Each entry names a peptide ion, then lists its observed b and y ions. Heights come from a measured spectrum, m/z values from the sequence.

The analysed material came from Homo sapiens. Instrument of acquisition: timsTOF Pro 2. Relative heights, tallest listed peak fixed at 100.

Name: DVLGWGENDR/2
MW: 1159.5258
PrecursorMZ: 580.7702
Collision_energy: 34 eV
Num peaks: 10
215.103 52 b2
328.187 24 b3
385.208 15 b4
404.189 38 y3
533.231 53 y4
590.253 98 y5
776.332 38 y6
833.354 100 y7
946.438 54 y8
1045.506 10 y9

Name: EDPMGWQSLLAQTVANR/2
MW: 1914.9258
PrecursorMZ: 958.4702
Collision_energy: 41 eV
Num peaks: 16
289.162 100 y2
360.199 52 y3
530.192 35 b5
560.315 81 y5
688.374 71 y6
716.271 38 b6
759.411 54 y7
844.329 30 b7
872.495 63 y8
985.579 52 y9
1044.446 12 b9
1072.611 32 y10
1157.530 58 b10
1200.670 35 y11
1228.567 75 b11
1356.625 61 b12

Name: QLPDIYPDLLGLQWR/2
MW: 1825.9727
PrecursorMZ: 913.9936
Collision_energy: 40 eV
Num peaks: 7
339.203 12 b3
567.314 100 b5
659.362 28 y5
772.446 63 y6
1097.610 55 y9
1260.674 67 y10
1585.837 24 y13

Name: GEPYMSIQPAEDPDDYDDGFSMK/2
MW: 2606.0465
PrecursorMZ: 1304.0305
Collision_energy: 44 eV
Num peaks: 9
365.185 88 y3
569.275 52 y5
578.228 97 b5
665.260 75 b6
778.344 100 b7
799.329 91 y7
906.403 69 b8
1203.535 57 b11
1289.499 39 y11